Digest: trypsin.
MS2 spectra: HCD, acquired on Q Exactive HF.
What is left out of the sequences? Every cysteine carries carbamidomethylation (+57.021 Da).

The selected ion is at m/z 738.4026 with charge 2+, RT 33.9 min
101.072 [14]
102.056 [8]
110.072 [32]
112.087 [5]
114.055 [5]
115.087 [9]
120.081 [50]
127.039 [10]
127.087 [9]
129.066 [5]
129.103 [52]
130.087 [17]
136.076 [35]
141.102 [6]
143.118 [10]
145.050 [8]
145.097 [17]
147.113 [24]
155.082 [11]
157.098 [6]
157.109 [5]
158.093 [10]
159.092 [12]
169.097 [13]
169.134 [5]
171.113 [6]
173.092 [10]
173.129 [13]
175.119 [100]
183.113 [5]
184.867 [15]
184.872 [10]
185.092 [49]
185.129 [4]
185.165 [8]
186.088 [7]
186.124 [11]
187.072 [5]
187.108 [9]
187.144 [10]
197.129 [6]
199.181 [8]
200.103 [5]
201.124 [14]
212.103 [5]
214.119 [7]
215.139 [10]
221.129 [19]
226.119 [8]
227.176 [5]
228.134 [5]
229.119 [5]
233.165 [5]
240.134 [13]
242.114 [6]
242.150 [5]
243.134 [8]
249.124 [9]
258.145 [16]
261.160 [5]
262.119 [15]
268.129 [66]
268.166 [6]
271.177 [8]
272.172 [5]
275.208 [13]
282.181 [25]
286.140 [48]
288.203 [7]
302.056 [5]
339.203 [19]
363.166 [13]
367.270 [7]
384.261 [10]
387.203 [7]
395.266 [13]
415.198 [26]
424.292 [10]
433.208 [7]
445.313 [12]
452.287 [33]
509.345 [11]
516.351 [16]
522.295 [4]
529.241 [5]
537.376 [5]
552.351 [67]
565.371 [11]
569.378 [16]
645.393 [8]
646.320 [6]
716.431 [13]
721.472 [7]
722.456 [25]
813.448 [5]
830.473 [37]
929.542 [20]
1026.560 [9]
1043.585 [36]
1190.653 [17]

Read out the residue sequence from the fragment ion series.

The neutral mass is 1474.791 Da for the 2+ precursor at m/z 738.4026.

Here is the y series, read from the C-terminus and starting from water plus a proton (19.018):
y1 147.113: +128.095 = K
y2 275.208: +128.095 = K
y4 445.313: +170.105 = possibly A + V, or G + L/I
y5 516.351: +71.038 = A
y6 645.393: +129.042 = E
y7 716.431: +71.038 = A
y8 830.473: +114.042 = N
y9 929.542: +99.069 = V
y10 1043.585: +114.043 = N
y11 1190.653: +147.068 = F
Step from the last y ion to MH+: 285.14 = possibly E + R, or V + W

In the b series, reading runs from the N-terminus and begins at a proton (1.007):
b1 114.055: +113.048 = A with the terminal +42.01
b2 185.092: +71.037 = A
b3 286.140: +101.048 = T
b4 433.208: +147.068 = F
b6 646.320: +213.112 = possibly G + R, or N + V

Sequence with mass gaps: (ac)-AATFNVNAEA<170.105>KK.

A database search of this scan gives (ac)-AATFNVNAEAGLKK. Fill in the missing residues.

GL weighs 170.106, for the gap of 170.105.
Total: 1474.778 Da calculated, 1474.791 Da from the precursor.

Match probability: 0.99
Peak annotations: imm E = 102.056 | b1 = 114.055 | imm F = 120.081 | y1-H2O = 129.103 | y1-NH3 = 130.087 | y1 = 147.113 | a2 = 157.098 | b2 = 185.092 | AGL internal = 242.150 | a3 = 258.145 | b3-H2O = 268.129 | y2 = 275.208 | b3 = 286.140 | TFN internal = 363.166 | b4-H2O = 415.198 | b4 = 433.208 | y4 = 445.313 | y5 = 516.351 | y10(2+) = 522.295 | b5-H2O = 529.241 | y6 = 645.393 | b6 = 646.320 | y7 = 716.431 | y8-NH3 = 813.448 | y8 = 830.473 | y9 = 929.542 | y10-NH3 = 1026.560 | y10 = 1043.585 | y11 = 1190.653